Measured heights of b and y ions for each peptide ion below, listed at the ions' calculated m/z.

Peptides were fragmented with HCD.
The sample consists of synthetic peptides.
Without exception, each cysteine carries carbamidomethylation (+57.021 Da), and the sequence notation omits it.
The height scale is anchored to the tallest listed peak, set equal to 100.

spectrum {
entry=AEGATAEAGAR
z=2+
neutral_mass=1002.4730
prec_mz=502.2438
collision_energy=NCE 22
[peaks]
175.119 Th / 3 (y1)
201.087 Th / 58 (b2)
258.108 Th / 20 (b3)
303.178 Th / 3 (y3)
329.146 Th / 22 (b4)
374.215 Th / 15 (y4)
430.193 Th / 14 (b5)
466.725 Th / 10 (y10²⁺)
503.257 Th / 24 (y5)
574.294 Th / 33 (y6)
630.273 Th / 4 (b7)
675.342 Th / 71 (y7)
746.379 Th / 3 (y8)
803.401 Th / 100 (y9)
}

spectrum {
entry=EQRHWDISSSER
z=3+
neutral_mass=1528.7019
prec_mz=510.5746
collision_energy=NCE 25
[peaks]
175.119 Th / 9 (y1)
258.108 Th / 1 (b2)
276.138 Th / 7 (b4²⁺)
283.132 Th / 1 (y5²⁺)
304.162 Th / 1 (y2)
339.674 Th / 3 (y6²⁺)
369.178 Th / 18 (b5²⁺)
391.194 Th / 7 (y3)
414.210 Th / 4 (b3)
426.691 Th / 100 (b6²⁺)
478.226 Th / 29 (y4)
483.233 Th / 35 (b7²⁺)
490.228 Th / 11 (y8²⁺)
526.749 Th / 14 (b8²⁺)
551.268 Th / 34 (b4)
558.757 Th / 4 (y9²⁺)
565.258 Th / 90 (y5)
636.808 Th / 16 (y10²⁺)
678.342 Th / 54 (y6)
700.837 Th / 3 (y11²⁺)
737.348 Th / 3 (b5)
793.369 Th / 38 (y7)
852.375 Th / 8 (b6)
965.459 Th / 1 (b7)
979.448 Th / 7 (y8)
}

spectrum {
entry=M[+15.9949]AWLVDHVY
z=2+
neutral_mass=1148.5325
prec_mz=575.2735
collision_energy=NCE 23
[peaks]
182.081 Th / 27 (y1)
219.080 Th / 62 (b2)
281.150 Th / 7 (y2)
405.159 Th / 65 (b3)
418.208 Th / 6 (y3)
435.202 Th / 22 (b7²⁺)
466.237 Th / 6 (y7²⁺)
484.737 Th / 48 (b8²⁺)
518.243 Th / 27 (b4)
533.235 Th / 31 (y4)
617.312 Th / 13 (b5)
632.304 Th / 58 (y5)
745.388 Th / 97 (y6)
869.397 Th / 13 (b7)
931.467 Th / 100 (y7)
968.466 Th / 14 (b8)
1002.504 Th / 15 (y8)
}

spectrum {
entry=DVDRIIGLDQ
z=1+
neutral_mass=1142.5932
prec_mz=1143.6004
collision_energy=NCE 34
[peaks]
147.076 Th / 3 (y1)
215.103 Th / 15 (b2)
262.103 Th / 8 (y2)
330.130 Th / 6 (b3)
375.187 Th / 1 (y3)
432.209 Th / 2 (y4)
486.231 Th / 23 (b4)
545.293 Th / 7 (y5)
599.315 Th / 7 (b5)
658.377 Th / 1 (y6)
712.399 Th / 5 (b6)
769.420 Th / 5 (b7)
814.478 Th / 42 (y7)
882.504 Th / 17 (b8)
929.505 Th / 2 (y8)
997.531 Th / 100 (b9)
1028.573 Th / 29 (y9)
}

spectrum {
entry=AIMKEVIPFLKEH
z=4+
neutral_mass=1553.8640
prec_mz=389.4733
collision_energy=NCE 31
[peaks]
156.077 Th / 68 (y1)
185.128 Th / 15 (b2)
263.653 Th / 4 (y4²⁺)
285.119 Th / 22 (y2)
337.187 Th / 5 (y5²⁺)
385.713 Th / 100 (y6²⁺)
413.214 Th / 33 (y3)
413.908 Th / 8 (y10³⁺)
444.264 Th / 2 (b4)
457.588 Th / 4 (y11³⁺)
526.298 Th / 48 (y4)
556.311 Th / 5 (y9²⁺)
620.358 Th / 6 (y10²⁺)
672.375 Th / 12 (b6)
673.367 Th / 38 (y5)
770.420 Th / 72 (y6)
785.459 Th / 2 (b7)
883.504 Th / 5 (y7)
982.572 Th / 2 (y8)
}

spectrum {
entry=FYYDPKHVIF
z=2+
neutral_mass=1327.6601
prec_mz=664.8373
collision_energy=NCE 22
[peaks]
166.086 Th / 46 (y1)
279.170 Th / 18 (y2)
311.139 Th / 22 (b2)
509.771 Th / 17 (y8²⁺)
525.756 Th / 37 (b8²⁺)
582.298 Th / 100 (b9²⁺)
589.229 Th / 9 (b4)
591.303 Th / 10 (y9²⁺)
740.445 Th / 20 (y6)
855.472 Th / 9 (y7)
1018.536 Th / 25 (y8)
1050.504 Th / 32 (b8)
}

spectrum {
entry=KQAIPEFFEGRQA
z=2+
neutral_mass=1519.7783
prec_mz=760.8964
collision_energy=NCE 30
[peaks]
218.114 Th / 1 (y2)
257.161 Th / 6 (b2)
328.198 Th / 8 (b3)
431.236 Th / 7 (y4)
441.282 Th / 22 (b4)
538.335 Th / 1 (b5)
540.759 Th / 3 (y9²⁺)
560.279 Th / 2 (y5)
597.301 Th / 1 (y10²⁺)
652.343 Th / 1 (b11²⁺)
667.377 Th / 1 (b6)
696.849 Th / 1 (y12²⁺)
707.347 Th / 3 (y6)
716.373 Th / 1 (b12²⁺)
814.446 Th / 1 (b7)
854.416 Th / 6 (y7)
961.514 Th / 1 (b8)
983.458 Th / 2 (y8)
1080.511 Th / 100 (y9)
1090.557 Th / 1 (b9)
1193.595 Th / 8 (y10)
1264.632 Th / 14 (y11)
1392.691 Th / 3 (y12)
}

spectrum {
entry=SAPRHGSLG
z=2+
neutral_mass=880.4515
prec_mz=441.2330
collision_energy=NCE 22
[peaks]
159.076 Th / 20 (b2)
189.123 Th / 7 (y2)
303.659 Th / 2 (b6²⁺)
333.177 Th / 4 (y4)
347.175 Th / 17 (b7²⁺)
362.198 Th / 100 (y7²⁺)
397.717 Th / 5 (y8²⁺)
403.717 Th / 37 (b8²⁺)
412.230 Th / 4 (b4)
470.236 Th / 2 (y5)
549.289 Th / 7 (b5)
606.311 Th / 2 (b6)
693.343 Th / 10 (b7)
723.390 Th / 46 (y7)
}

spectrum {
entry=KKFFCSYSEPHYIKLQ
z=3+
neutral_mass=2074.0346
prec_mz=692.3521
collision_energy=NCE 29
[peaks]
129.102 Th / 91 (b2²⁺)
147.076 Th / 100 (y1)
257.197 Th / 22 (b2)
260.160 Th / 30 (y2)
388.255 Th / 30 (y3)
401.235 Th / 24 (y6²⁺)
404.266 Th / 9 (b3)
449.761 Th / 55 (y7²⁺)
501.340 Th / 19 (y4)
557.798 Th / 4 (y9²⁺)
589.271 Th / 7 (b9²⁺)
664.403 Th / 24 (y5)
682.846 Th / 7 (y11²⁺)
706.327 Th / 11 (b11²⁺)
711.365 Th / 4 (b5)
762.861 Th / 9 (y12²⁺)
787.858 Th / 10 (b12²⁺)
798.397 Th / 3 (b6)
801.462 Th / 9 (y6)
836.395 Th / 10 (y13²⁺)
898.515 Th / 22 (y7)
908.448 Th / 8 (b14²⁺)
909.930 Th / 18 (y14²⁺)
961.460 Th / 6 (b7)
964.990 Th / 5 (b15²⁺)
973.977 Th / 7 (y15²⁺)
1114.589 Th / 8 (y9)
1177.535 Th / 14 (b9)
}

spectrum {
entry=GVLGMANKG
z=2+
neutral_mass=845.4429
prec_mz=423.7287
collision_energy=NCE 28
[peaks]
157.097 Th / 38 (b2)
195.111 Th / 1 (y4²⁺)
204.134 Th / 24 (y2)
260.631 Th / 4 (y5²⁺)
270.181 Th / 7 (b3)
318.177 Th / 26 (y3)
327.203 Th / 3 (b4)
345.684 Th / 6 (y7²⁺)
389.214 Th / 31 (y4)
395.218 Th / 1 (y8²⁺)
520.255 Th / 25 (y5)
577.276 Th / 100 (y6)
690.360 Th / 40 (y7)
}

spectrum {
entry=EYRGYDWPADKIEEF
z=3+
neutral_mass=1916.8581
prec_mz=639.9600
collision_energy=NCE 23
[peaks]
166.086 Th / 25 (y1)
295.129 Th / 3 (y2)
335.153 Th / 1 (b5²⁺)
392.667 Th / 1 (b6²⁺)
424.171 Th / 1 (y3)
449.214 Th / 1 (b3)
474.737 Th / 100 (y8²⁺)
485.706 Th / 22 (b7²⁺)
506.236 Th / 1 (b4)
534.233 Th / 10 (b8²⁺)
537.255 Th / 1 (y4)
567.777 Th / 5 (y9²⁺)
569.751 Th / 2 (b9²⁺)
665.350 Th / 1 (y5)
669.299 Th / 2 (b5)
691.312 Th / 1 (b11²⁺)
747.854 Th / 3 (b12²⁺)
780.377 Th / 9 (y6)
784.326 Th / 25 (b6)
812.376 Th / 12 (b13²⁺)
813.383 Th / 3 (y13²⁺)
851.415 Th / 16 (y7)
876.897 Th / 19 (b14²⁺)
894.915 Th / 1 (y14²⁺)
948.467 Th / 36 (y8)
970.405 Th / 40 (b7)
1134.547 Th / 1 (y9)
1138.495 Th / 1 (b9)
1253.522 Th / 1 (b10)
}

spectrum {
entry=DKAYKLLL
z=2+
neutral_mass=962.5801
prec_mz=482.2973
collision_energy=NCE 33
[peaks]
132.102 Th / 89 (y1)
244.129 Th / 92 (b2)
245.186 Th / 100 (y2)
303.666 Th / 3 (b5²⁺)
315.166 Th / 67 (b3)
358.270 Th / 7 (y3)
360.208 Th / 48 (b6²⁺)
416.750 Th / 46 (b7²⁺)
424.784 Th / 60 (y7²⁺)
478.230 Th / 42 (b4)
486.365 Th / 50 (y4)
606.325 Th / 35 (b5)
649.428 Th / 49 (y5)
719.409 Th / 74 (b6)
720.465 Th / 67 (y6)
832.493 Th / 23 (b7)
}

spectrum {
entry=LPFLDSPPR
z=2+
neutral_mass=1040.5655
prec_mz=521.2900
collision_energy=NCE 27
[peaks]
175.119 Th / 1 (y1)
211.144 Th / 12 (b2)
272.172 Th / 1 (y2)
342.687 Th / 1 (y6²⁺)
358.213 Th / 11 (b3)
369.224 Th / 6 (y3)
416.222 Th / 3 (y7²⁺)
456.257 Th / 19 (y4)
464.748 Th / 100 (y8²⁺)
471.297 Th / 3 (b4)
571.283 Th / 24 (y5)
586.324 Th / 5 (b5)
673.356 Th / 1 (b6)
684.367 Th / 22 (y6)
831.436 Th / 33 (y7)
928.489 Th / 8 (y8)
}

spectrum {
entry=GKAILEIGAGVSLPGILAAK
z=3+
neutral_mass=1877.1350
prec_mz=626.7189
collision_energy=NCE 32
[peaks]
147.113 Th / 8 (y1)
186.124 Th / 4 (b2)
257.161 Th / 7 (b3)
289.187 Th / 6 (y3)
335.218 Th / 39 (y7²⁺)
370.245 Th / 5 (b4)
402.271 Th / 7 (y4)
427.261 Th / 5 (b9²⁺)
483.329 Th / 5 (b5)
572.377 Th / 9 (y6)
612.372 Th / 10 (b6)
669.429 Th / 100 (y7)
725.456 Th / 5 (b7)
782.513 Th / 14 (y8)
853.514 Th / 7 (b9)
869.545 Th / 40 (y9)
910.536 Th / 23 (b10)
1009.604 Th / 7 (b11)
1025.635 Th / 6 (y11)
1096.636 Th / 10 (b12)
}